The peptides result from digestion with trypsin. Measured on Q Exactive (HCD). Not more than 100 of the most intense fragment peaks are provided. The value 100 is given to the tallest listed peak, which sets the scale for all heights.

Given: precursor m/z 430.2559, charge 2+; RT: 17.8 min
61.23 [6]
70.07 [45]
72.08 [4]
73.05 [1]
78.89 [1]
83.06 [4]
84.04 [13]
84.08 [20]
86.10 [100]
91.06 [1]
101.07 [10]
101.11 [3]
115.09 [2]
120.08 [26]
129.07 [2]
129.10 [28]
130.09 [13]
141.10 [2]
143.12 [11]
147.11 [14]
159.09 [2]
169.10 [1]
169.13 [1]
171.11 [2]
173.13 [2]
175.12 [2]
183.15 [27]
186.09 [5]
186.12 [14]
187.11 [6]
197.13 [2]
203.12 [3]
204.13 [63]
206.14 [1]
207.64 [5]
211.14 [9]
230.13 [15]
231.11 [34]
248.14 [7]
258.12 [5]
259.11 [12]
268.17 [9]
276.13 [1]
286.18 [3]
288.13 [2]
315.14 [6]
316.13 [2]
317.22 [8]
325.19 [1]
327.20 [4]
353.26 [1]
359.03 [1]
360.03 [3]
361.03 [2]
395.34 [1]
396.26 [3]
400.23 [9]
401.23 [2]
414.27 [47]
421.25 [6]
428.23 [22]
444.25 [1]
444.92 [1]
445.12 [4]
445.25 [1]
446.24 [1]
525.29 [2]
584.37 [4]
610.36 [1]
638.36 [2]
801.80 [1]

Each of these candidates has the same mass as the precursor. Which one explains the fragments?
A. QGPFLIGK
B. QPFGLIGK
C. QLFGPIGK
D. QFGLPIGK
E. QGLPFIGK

Candidate D: QFGLPIGK.

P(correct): 0.99
Fragment annotation: y1 at 147.11, y2 at 204.13, y3 at 317.22, y4 at 414.27, y4 2+ at 207.64, y6 at 584.37, b2 at 276.13, b4 at 446.24, y1-H2O at 129.10, y1-NH3 at 130.09, y2-H2O at 186.12, y2-NH3 at 187.11, y4-H2O at 396.26, b2-H2O at 258.12, b2-NH3 at 259.11, b3-H2O at 315.14, b3-NH3 at 316.13, b4-H2O at 428.23, b6-H2O at 638.36, a1 at 101.07, a2 at 248.14, precursor-H2O 2+ at 421.25, int. GL-CO at 143.12, int. GL at 171.11, int. LP-CO at 183.15, int. LP at 211.14, int. GLP at 268.17, imm P at 70.07, imm Q-NH3 at 84.04, imm K-NH3 at 84.08, imm L/I at 86.10, imm K at 101.11, imm F at 120.08